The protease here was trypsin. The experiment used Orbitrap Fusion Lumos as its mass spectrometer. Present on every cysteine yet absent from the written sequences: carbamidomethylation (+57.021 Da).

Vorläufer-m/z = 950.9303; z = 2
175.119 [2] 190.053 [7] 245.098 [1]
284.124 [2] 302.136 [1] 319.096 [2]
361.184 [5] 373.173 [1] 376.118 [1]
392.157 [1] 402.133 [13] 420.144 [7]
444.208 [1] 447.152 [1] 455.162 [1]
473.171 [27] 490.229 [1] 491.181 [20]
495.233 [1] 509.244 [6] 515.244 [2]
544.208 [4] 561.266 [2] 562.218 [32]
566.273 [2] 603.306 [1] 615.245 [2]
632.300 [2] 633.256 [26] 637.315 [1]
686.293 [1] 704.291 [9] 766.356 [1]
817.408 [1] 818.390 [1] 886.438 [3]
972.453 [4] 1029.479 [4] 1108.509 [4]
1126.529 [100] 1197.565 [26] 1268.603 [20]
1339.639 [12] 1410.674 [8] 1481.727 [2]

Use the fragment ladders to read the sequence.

The precursor ion at m/z 950.9303 carries charge 2+, so its neutral mass is 1899.846 Da.

y ladder as read from the C-terminus, with water plus a proton (19.018) as the base:
y1 175.119: +156.101 = R
y ion 361.184: +186.065 = a gap (could be W, or A + D, or E + G, in either order)
y ion 490.229: +129.045 = E
y ion 561.266: +71.037 = A
y ion 632.300: +71.034 = A
y ion 972.453: +340.153 = residues left unassigned
y ion 1029.479: +57.026 = G
y ion 1126.529: +97.050 = P
y ion 1197.565: +71.036 = A
y ion 1268.603: +71.038 = A
y ion 1339.639: +71.036 = A
y ion 1410.674: +71.035 = A
y ion 1481.727: +71.053 = A
From the final y ion to the whole peptide (MH+): 419.13 = residues left unassigned

b series, read from the N-terminus, beginning at a proton (1.007):
b1 190.053: +189.046 = M(+15.99) with the terminal +42.01
b2 319.096: +129.043 = E
b3 420.144: +101.048 = T
b4 491.181: +71.037 = A
b5 562.218: +71.037 = A
b6 633.256: +71.038 = A
b7 704.291: +71.035 = A

These singly charged ions give only part of the sequence: [Acetyl]-M[Oxidation]ETAAAAAPG<gap 340.153>AAE<gap 186.065>R.

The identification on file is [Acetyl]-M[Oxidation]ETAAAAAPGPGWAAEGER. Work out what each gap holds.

340.153: PGW, 340.154 by calculation
186.065: GE, 186.064 by calculation
The peptide's calculated mass is 1899.842 Da.

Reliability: 0.99
Fragment matches:
* 175.119 = y1
* 190.053 = b1
* 284.124 = ETA-H2O internal
* 302.136 = ETA internal
* 319.096 = b2
* 361.184 = y3
* 373.173 = ETAA internal
* 402.133 = b3-H2O
* 420.144 = b3
* 473.171 = b4-H2O
* 490.229 = y4
* 491.181 = b4
* 495.233 = PGPGW internal
* 515.244 = y10 2+
* 544.208 = b5-H2O
* 561.266 = y5
* 562.218 = b5
* 566.273 = PGPGWA internal
* 615.245 = b6-H2O
* 632.300 = y6
* 633.256 = b6
* 704.291 = b7
* 972.453 = y9
* 1029.479 = y10
* 1108.509 = y11-H2O
* 1126.529 = y11
* 1197.565 = y12
* 1268.603 = y13
* 1339.639 = y14
* 1410.674 = y15
* 1481.727 = y16